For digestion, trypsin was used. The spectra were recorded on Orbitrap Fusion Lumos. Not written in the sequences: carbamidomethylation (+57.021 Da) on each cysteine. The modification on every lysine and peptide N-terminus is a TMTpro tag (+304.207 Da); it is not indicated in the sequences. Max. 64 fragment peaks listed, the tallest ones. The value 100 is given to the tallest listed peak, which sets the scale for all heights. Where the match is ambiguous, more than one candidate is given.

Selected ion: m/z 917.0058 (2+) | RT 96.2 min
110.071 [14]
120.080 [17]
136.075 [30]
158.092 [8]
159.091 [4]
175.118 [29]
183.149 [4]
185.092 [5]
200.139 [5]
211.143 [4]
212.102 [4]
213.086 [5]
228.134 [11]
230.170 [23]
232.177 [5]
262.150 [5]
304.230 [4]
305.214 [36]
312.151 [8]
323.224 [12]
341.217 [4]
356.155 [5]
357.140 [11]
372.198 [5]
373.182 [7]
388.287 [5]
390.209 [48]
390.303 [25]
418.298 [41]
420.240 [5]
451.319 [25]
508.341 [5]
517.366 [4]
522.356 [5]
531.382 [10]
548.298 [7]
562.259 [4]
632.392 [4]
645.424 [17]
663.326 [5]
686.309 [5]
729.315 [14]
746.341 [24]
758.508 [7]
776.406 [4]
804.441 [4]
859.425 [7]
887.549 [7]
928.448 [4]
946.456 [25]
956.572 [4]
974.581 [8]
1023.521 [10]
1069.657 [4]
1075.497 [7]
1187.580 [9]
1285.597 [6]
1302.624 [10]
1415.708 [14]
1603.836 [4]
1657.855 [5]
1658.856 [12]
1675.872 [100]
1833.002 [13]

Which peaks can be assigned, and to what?
y1 (175.118), y2 (262.150), y3 (390.209), y5 (562.259), y7 (746.341), y8 (859.425), y9 (946.456), y10 (1075.497), y12 (1302.624), y13 (1415.708), b1 (418.298), b2 (531.382), b3 (645.424), b4 (758.508), b5 (887.549), b6 (974.581), y1-17 (158.092), y3-18 (372.198), y3-17 (373.182), y7-17 (729.315), y9-18 (928.448), y12-17 (1285.597), b6-18 (956.572), b7-18 (1069.657), a1 (390.303), prec (1833.002), int(LP-28) (183.149), int(PS) (185.092), int(LN-28) (200.139), int(LP) (211.143), int(LN) (228.134), int(LNL) (341.217), int(PSGD) (357.140), intact tag (305.214)

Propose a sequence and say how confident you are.
LLNLESLPSGDQSR [0.99]

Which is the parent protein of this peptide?
ATP-dependent RNA helicase SUPV3L1, mitochondrial (Supv3l1, Q80YD1), residues 685 to 698.

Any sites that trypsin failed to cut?
Missed sites: 0.